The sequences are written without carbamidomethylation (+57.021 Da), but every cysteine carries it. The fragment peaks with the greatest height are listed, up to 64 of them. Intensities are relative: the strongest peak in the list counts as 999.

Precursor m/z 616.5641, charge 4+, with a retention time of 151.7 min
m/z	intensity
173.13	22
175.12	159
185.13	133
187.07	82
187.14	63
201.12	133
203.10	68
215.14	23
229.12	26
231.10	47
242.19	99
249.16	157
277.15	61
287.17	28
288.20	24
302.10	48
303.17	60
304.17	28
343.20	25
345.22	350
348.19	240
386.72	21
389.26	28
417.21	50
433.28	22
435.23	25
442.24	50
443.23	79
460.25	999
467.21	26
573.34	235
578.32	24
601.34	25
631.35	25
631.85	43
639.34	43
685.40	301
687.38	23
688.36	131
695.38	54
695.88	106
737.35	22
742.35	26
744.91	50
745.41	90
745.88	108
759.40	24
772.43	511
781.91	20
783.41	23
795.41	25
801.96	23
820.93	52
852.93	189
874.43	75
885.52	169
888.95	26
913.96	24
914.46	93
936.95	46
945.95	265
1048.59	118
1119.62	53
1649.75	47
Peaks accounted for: 460.25 -> y4, 345.22 -> y3, 945.95 -> b16^2, 573.34 -> y5, 852.93 -> b14^2, 175.12 -> y1, 201.12 -> internal DI-CO, 688.36 -> y6, 745.88 -> b12^2, 242.19 -> b2, 187.07 -> internal DA, 443.23 -> y4-NH3, 874.43 -> y8, 442.24 -> y4-H2O, 302.10 -> internal DAD, 936.95 -> b16-H2O^2, 287.17 -> y5^2, 389.26 -> b3, 229.12 -> internal DI, 601.34 -> b5-CH4SO, 795.41 -> b13^2, 759.40 -> y7, 288.20 -> y2
Match: IKFEM(+15.99)EQNLRQGVDADIN(+0.98)GLR [0.99]
Modified residues: oxidation on M5 and deamidation on N18; Theoretical neutral mass: 2462.2224 Da; Cleavages seen: 11 of 20; Measured neutral mass: 2462.227 Da; Order taken from the database: I1-K2, E4-G12

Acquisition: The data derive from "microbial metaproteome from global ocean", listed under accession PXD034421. Origin (species): Escherichia coli. Conditions of this sample: material: seawater plankton. Proteins were proteolysed with trypsin. Analysis was carried out on Q Exactive.